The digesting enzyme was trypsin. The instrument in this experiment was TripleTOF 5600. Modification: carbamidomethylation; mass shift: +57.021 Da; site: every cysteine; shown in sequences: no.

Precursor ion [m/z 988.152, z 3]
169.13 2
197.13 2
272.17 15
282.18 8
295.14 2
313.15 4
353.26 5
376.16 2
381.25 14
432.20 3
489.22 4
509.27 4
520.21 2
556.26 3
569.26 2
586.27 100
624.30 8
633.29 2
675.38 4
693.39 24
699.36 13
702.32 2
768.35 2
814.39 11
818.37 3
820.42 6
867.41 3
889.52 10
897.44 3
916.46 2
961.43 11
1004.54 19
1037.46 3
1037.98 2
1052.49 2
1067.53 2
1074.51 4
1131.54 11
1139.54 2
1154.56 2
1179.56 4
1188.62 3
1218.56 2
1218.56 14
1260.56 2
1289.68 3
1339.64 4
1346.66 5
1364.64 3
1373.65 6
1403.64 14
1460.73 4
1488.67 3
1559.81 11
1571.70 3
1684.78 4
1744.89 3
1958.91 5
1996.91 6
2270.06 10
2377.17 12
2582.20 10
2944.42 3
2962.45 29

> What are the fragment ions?
ion	m/z
y_2	272.17
y_3	432.20
y_4	489.22
y_5	586.27
y_6	699.36
y_7	814.39
y_8	961.43
y_9	1074.51
y_10	1131.54
y_11	1218.56
y_13	1403.64
y_13++	702.32
y_19	1958.91
y_20++	1037.46
y_22	2270.06
y_25	2582.20
b_3	282.18
b_4	381.25
b_7	693.39
b_9	889.52
b_10	1004.54
b_12	1188.62
b_13	1289.68
b_15	1460.73
b_16	1559.81
b_18	1744.89
b_24	2377.17
y_5-NH3	569.26
y_10-CH4SO	1067.53
y_13-CH4SO	1339.64
b_7-H2O	675.38
a_4	353.26
p	2962.45
internal-PV	197.13
internal-PSQ	313.15
internal-LM[+15.9949]D	376.16
internal-PVPSQ	509.27
internal-PSQPVD	624.30

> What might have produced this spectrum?
ALPVPSQPVDPSTGNVGQSGLM[+15.9949]DLPGCPR
Confidence: 99%
Runners-up: n/a

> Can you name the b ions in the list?
b3, b4, b7, b9, b10, b12, b13, b15, b16, b18 and b24.

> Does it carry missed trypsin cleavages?
No site was missed.